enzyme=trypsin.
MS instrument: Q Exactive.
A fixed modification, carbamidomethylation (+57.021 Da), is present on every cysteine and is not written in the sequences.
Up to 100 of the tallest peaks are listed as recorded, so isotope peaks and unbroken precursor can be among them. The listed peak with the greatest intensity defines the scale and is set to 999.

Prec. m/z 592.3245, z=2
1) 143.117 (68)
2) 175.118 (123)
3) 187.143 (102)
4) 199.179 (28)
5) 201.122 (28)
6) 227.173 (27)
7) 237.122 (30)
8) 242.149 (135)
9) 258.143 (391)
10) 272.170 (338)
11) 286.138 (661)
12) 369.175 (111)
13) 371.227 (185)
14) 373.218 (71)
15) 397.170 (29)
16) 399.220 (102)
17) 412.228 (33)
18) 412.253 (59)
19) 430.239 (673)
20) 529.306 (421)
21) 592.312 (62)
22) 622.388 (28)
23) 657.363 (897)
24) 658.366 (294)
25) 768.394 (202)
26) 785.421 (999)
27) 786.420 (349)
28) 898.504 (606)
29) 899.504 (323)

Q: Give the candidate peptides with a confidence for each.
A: DGLLQQVGTPR (0.99)

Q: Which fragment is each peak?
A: y1 (175.118) | y2 (272.170) | y3 (373.218) | y4 (430.239) | y5 (529.306) | y6 (657.363) | y7 (785.421) | y8 (898.504) | b3 (286.138) | b4 (399.220) | y4-18 (412.228) | y7-17 (768.394) | a3 (258.143) | a4 (371.227) | internal LL-28 (199.179) | internal LL (227.173) | internal LQ (242.149) | internal GLLQ (412.253) | y6 isotope (658.366) | y7 isotope (786.420) | y8 isotope (899.504)

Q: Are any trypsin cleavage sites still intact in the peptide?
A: Count: 0.

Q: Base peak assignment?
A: m/z 785.421 is assigned as y7, that is, the last 7 residues (QQVGTPR), charge 1+.

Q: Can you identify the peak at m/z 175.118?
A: The peak at m/z 175.118 is the ion y1, which here means the last residue (R), charge 1+.